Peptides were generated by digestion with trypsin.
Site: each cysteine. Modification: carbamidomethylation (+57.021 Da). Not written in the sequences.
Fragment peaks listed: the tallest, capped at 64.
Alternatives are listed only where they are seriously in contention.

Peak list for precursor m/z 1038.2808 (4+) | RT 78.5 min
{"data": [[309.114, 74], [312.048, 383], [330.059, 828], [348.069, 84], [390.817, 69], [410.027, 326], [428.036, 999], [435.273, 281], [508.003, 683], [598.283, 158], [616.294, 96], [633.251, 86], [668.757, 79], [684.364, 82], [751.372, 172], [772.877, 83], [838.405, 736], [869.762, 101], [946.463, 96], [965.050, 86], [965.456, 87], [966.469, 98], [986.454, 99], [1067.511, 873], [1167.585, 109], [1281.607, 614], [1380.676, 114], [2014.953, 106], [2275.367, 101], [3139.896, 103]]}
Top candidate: SAVTEGALVQNGQTTALATVQQLDPIYVDVTQSSNDFLR
Conf.: 0.60
Measured neutral mass: 4149.094 Da
Interpreted peaks: 435.273 y3; 598.283 b7-H2O; 616.294 b7; 751.372 y6; 838.405 y7; 966.469 y8; 1067.511 y9; 1281.607 y11; 1380.676 y12